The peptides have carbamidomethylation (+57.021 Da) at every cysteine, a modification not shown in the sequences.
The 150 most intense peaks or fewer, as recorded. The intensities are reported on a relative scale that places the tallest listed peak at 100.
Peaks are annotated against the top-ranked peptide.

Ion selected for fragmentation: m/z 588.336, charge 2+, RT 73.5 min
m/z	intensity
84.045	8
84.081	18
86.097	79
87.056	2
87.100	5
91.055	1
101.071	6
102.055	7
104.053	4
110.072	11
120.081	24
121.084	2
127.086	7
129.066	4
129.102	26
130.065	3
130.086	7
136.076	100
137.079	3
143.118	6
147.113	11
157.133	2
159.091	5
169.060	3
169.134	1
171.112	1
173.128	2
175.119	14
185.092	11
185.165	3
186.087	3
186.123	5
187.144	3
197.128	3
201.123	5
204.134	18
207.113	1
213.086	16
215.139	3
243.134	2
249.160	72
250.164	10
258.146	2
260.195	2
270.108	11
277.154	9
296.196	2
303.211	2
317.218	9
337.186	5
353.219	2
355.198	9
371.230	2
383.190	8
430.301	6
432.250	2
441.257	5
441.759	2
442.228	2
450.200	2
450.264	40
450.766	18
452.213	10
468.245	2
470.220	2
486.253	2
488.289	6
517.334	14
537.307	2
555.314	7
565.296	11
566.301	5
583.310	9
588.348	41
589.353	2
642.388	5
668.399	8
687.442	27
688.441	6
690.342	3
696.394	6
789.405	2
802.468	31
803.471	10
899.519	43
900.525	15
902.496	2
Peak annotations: [(147.113, "y1 +K"), (204.134, "y2 +G"), (317.218, "y3 +L"), (430.301, "y4 +L"), (517.334, "y5 +S"), (687.442, "y7 +GL"), (802.468, "y8 +D"), (899.519, "y9 +P"), (450.264, "y9++"), (277.154, "b2 +LY"), (129.102, "y1-H2O"), (130.086, "y1-NH3"), (186.123, "y2-H2O"), (441.257, "y9-H2O++"), (249.160, "a2"), (143.118, "internal-GL-CO"), (171.112, "internal-GL"), (173.128, "internal-LS-CO"), (185.092, "internal-PD-CO"), (201.123, "internal-LS"), (213.086, "internal-PD"), (258.146, "internal-GLS"), (270.108, "internal-PDG"), (371.230, "internal-GLSL"), (383.190, "internal-PDGL"), (583.310, "internal-PDGLSL"), (84.081, "K-NH3 immonium"), (86.097, "L/I immonium"), (136.076, "Y immonium"), (87.100, "L/I immonium 13C"), (137.079, "Y immonium 13C"), (250.164, "a2 13C"), (441.759, "y9-H2O++ 13C"), (450.766, "y9++ 13C"), (688.441, "y7 13C"), (803.471, "y8 13C"), (900.525, "y9 13C")]
Top hit: LYPDGLSLLGK
Assignment confidence: almost certain
Other contenders: nothing close
Mods: none
Molecular formula: C55H90N12O16
Calculated monoisotopic mass: 1174.6598 Da
Share of listed intensity explained: 71%
Cleavages seen: 8 of 10
From protein: V-type proton ATPase subunit (DPMN_193103, A0A9D4B7X2)
Species: Dreissena polymorpha

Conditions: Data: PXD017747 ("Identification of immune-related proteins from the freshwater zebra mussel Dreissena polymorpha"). The sample was prepared from Dreissena polymorpha. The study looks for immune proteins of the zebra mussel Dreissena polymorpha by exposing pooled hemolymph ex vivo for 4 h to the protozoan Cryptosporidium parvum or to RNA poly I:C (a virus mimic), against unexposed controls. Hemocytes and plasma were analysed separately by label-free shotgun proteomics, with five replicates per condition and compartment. Digestion enzyme: trypsin. What were the spectra measured on? Q Exactive HF.